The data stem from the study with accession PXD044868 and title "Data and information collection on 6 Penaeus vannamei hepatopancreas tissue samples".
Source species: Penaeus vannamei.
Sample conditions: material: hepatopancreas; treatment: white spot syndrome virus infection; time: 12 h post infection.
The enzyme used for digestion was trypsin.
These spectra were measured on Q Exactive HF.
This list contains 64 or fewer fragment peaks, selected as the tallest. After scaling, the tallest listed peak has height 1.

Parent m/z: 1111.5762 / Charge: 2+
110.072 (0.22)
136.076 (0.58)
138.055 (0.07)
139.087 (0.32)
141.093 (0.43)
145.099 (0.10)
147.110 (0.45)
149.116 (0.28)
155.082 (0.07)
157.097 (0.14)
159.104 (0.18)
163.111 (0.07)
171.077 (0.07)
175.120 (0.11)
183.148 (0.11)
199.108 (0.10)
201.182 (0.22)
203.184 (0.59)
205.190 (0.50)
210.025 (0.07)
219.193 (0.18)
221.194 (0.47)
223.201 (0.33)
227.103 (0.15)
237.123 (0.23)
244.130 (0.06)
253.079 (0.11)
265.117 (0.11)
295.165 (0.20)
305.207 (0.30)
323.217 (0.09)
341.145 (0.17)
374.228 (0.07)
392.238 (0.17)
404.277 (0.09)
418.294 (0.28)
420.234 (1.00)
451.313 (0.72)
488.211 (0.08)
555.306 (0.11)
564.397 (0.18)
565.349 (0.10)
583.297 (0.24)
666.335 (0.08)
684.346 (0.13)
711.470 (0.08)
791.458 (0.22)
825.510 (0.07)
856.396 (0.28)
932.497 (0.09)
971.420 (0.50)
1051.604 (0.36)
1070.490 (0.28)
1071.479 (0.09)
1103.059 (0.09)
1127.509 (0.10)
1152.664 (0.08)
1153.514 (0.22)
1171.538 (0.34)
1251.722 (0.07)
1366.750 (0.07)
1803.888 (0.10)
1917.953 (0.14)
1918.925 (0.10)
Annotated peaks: {"136.076": "imm Y", "199.108": "int. TP", "227.103": "int. PE", "237.123": "int. YT-CO", "265.117": "int. YT", "341.145": "int. PEN", "392.238": "a1", "420.234": "b1", "451.313": "y1", "488.211": "int. PENF", "555.306": "a2", "564.397": "y2", "583.297": "b2", "666.335": "b3-H2O", "684.346": "b3", "711.470": "y3", "825.510": "y4", "856.396": "b5", "971.420": "b6", "1051.604": "y6", "1070.490": "b7", "1103.059": "prec-NH3^2", "1152.664": "y7", "1153.514": "b8-H2O", "1171.538": "b8", "1251.722": "y8", "1366.750": "y9"}
Proposed sequence: (+304.21)-DYTGDDVTPENFLK(+304.21)
Assignment confidence: 0.99
Not ruled out: -
Calculated monoisotopic mass: 2221.1364 Da